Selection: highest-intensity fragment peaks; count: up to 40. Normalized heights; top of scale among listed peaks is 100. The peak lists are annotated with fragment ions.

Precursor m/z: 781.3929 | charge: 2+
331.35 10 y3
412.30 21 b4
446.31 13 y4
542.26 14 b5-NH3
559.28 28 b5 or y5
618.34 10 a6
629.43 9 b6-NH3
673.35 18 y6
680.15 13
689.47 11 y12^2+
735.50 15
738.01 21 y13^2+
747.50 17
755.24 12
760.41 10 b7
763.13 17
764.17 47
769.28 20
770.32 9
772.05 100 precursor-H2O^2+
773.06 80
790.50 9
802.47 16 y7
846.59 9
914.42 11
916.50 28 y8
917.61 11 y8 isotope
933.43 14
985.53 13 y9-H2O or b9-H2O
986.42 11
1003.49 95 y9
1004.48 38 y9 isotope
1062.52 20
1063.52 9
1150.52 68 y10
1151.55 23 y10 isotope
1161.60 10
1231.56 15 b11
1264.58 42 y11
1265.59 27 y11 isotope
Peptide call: SPLNFSNENLDLAK
Assignment confidence: 99%
Competing matches: none in contention
PTMs: none
Formula: C68H108N18O24
Monoisotopic mass: 1560.7784 Da
Bonds covered: 10 of 13
Observed mass: 1560.771 Da
Order not fixed by the main ion series: N9-L10, L12-K14

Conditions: The study covers Bathymodiolus thermophilus and Bathymodiolus azoricus. Sample details: material: gill tissue. The digest was prepared with trypsin. MS2 resolution: low (0.5 m/z tolerance).